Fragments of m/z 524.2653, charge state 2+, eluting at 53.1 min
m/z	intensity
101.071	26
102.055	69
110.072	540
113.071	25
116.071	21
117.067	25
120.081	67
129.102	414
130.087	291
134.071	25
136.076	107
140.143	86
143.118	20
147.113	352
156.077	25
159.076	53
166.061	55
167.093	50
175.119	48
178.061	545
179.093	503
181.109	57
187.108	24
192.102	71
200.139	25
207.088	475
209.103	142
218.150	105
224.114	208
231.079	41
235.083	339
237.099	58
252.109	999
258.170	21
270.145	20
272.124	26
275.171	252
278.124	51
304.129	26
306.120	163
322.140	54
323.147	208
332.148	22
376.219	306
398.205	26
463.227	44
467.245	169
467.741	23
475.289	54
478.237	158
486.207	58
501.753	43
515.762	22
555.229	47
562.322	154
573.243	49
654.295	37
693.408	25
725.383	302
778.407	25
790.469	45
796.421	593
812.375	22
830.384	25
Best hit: [Carbamidomethyl]-GHAYSVTGAK
Confidence: medium
Could also be: GH[Carbamidomethyl]AYSVTGAK (very low)
Too few site-determining ions to place the modification firmly.
From protein: Calpain-1 catalytic subunit (CAPN1, P07384)
Position in protein: 271-280
Identified fragments under the best match: imm H (110.072); y1-H2O (129.102); y1-NH3 (130.087); imm Y (136.076); y1 (147.113); internal TG (159.076); internal HA-CO (181.109); internal SV (187.108); y2-H2O (200.139); internal HA (209.103); y2 (218.150); a2 (224.114); b2 (252.109); y3 (275.171); internal AYS-H2O (304.129); internal AYS (322.140); b3 (323.147); y4 (376.219); y9^2+ (467.245); y5 (475.289); b4 (486.207); b5-H2O (555.229); y6 (562.322); b5 (573.243); b6-H2O (654.295); y7 (725.383); y8-H2O (778.407); y8 (796.421); b8-H2O (812.375); b8 (830.384)

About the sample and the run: Organism: Homo sapiens. Conditions of this sample: material: skin stratum corneum (tape strip); clinical group: normal skin. The proteins had been digested by trypsin. Fragmentation: HCD; instrument: Q Exactive.